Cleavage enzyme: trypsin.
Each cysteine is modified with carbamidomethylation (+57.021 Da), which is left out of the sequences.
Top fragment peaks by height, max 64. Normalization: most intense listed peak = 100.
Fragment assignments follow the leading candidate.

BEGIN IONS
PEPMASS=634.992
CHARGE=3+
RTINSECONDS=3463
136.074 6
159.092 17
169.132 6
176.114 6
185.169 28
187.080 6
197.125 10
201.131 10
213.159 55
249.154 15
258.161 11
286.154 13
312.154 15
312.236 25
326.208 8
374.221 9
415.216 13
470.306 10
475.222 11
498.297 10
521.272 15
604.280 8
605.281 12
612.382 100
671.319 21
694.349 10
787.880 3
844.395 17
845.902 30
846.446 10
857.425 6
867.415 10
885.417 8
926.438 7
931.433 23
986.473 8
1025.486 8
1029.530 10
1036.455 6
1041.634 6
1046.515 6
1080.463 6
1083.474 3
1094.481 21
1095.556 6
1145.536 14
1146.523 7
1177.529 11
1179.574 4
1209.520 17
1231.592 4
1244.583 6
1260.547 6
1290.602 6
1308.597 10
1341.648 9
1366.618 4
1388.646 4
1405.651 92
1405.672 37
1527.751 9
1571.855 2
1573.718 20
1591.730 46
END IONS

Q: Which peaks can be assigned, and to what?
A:
mz,ion
136.074,Y immonium
159.092,W immonium
169.132,int. PV-CO
185.169,a2
197.125,int. PV
213.159,b2
258.161,int. VW-CO
286.154,int. VW
312.154,int. PVD
312.236,b3
470.306,a4
475.222,int. PVDY
498.297,b4
521.272,y4
605.281,y9++
694.349,y11-H2O++
787.880,y12-NH3++
844.395,y6
845.902,y13++
931.433,y7
1094.481,y8
1145.536,y9-CH4SO
1146.523,y9-CH4SO isotope
1209.520,y9
1244.583,y10-CH4SO
1290.602,y10-H2O
1308.597,y10
1341.648,y11-CH4SO
1388.646,y11-NH3
1405.651,y11
1573.718,y12-H2O
1591.730,y12

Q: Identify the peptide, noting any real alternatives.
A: VLVWPVDYSHWM(ox)NIK
Reliability: 98%
Other possibilities: none in contention